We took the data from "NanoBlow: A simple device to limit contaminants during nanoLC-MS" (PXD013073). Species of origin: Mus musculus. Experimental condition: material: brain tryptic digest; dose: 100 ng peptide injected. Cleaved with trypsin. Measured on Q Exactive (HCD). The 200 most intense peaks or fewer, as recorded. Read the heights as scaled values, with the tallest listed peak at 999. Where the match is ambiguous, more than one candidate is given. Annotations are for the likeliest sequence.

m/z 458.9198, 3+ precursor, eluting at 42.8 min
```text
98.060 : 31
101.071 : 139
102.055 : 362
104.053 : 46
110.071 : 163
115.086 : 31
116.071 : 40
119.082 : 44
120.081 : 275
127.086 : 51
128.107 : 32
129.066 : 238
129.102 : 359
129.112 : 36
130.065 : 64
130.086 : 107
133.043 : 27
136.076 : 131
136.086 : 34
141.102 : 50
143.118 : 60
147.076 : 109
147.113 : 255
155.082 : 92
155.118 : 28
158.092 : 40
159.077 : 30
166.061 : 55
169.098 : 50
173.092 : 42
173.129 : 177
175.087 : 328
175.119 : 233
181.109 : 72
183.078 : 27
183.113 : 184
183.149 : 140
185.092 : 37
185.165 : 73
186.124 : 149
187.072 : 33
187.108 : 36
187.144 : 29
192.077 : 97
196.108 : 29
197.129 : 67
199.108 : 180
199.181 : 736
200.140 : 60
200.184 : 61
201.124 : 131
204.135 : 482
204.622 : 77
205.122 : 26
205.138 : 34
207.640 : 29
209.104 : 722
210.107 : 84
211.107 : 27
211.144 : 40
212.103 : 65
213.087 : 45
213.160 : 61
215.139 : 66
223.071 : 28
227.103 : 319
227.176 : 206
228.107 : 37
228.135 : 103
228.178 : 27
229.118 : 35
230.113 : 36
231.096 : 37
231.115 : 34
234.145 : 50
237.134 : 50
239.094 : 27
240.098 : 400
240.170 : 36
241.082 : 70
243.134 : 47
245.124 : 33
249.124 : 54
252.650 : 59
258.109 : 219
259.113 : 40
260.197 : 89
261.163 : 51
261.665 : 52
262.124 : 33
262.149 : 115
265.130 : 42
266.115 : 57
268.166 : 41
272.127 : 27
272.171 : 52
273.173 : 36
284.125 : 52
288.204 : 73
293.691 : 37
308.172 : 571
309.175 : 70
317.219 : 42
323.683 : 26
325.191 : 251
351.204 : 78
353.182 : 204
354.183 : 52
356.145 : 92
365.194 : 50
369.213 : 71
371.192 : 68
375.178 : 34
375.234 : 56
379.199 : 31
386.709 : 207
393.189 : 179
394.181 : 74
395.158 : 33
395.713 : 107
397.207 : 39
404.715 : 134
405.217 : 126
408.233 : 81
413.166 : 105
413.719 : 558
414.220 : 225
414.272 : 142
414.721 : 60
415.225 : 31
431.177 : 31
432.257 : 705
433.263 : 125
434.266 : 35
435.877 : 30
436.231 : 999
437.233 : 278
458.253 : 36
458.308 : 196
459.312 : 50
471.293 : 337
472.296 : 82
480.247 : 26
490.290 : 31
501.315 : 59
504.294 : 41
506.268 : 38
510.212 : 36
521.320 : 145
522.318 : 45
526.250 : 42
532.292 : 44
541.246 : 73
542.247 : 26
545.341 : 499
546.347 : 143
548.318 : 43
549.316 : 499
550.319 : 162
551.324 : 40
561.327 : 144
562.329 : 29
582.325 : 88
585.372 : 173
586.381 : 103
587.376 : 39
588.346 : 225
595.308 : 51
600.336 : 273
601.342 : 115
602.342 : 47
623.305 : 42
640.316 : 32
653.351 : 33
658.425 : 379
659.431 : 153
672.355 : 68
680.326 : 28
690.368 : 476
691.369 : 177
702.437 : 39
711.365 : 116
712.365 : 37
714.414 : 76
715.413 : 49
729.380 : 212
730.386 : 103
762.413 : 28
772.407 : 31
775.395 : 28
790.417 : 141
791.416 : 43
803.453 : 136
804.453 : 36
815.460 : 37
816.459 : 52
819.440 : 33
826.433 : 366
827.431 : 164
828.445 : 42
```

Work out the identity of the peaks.
147.113 is y1, 204.135 is y2, 317.219 is y3, 414.272 is y4, 207.640 is y4^2, 471.293 is y5, 600.336 is y6, 729.380 is y7, 365.194 is y7^2, 826.433 is y8, 413.719 is y8^2, 209.104 is b2, 308.172 is b3, 436.231 is b4, 549.316 is b5, 129.102 is y1-H2O, 130.086 is y1-NH3, 186.124 is y2-H2O, 187.108 is y2-NH3, 582.325 is y6-H2O, 711.365 is y7-H2O, 404.715 is y8-H2O^2, 532.292 is b5-NH3, 181.109 is a2, 521.320 is a5, 266.115 is EGP-H2O internal, 268.166 is GPI internal, 284.125 is EGP internal, 356.145 is PEE internal, 397.207 is EGPI internal, 413.166 is PEEG internal, 623.305 is PEEGPI internal, 101.071 is immonium Q, 102.055 is immonium E, 110.071 is immonium H, 205.138 is y2+i, 210.107 is b2+i, 309.175 is b3+i, 405.217 is y8-H2O^2+i, 414.220 is y8^2+i, 414.721 is y8^2+2i, 415.225 is y8^2+3i, 437.233 is b4+i, 472.296 is y5+i, 522.318 is a5+i, 550.319 is b5+i, 551.324 is b5+2i, 601.342 is y6+i, 602.342 is y6+2i, 712.365 is y7-H2O+i, 730.386 is y7+i, 827.431 is y8+i

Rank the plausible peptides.
AHVQIPEEGPIGK (99%)
Another precursor seems to contribute: VGDVYIPR (2+, m/z 459.76): 175.119 is y1, 272.127 is b3, 272.171 is y2, 371.192 is b4, 548.318 is y4, 762.413 is y6, 819.440 is y7